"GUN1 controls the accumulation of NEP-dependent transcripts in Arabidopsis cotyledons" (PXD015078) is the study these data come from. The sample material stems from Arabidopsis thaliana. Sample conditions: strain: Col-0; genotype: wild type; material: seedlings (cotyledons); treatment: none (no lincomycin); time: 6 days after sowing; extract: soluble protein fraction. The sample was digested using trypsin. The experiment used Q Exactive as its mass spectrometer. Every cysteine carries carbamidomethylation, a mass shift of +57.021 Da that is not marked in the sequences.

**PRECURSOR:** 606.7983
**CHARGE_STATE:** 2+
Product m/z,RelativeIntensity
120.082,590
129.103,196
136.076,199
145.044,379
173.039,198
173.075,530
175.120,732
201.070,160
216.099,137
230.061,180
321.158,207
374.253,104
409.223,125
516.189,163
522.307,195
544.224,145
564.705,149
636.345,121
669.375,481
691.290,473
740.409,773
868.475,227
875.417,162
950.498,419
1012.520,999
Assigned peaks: none
Best match: not identified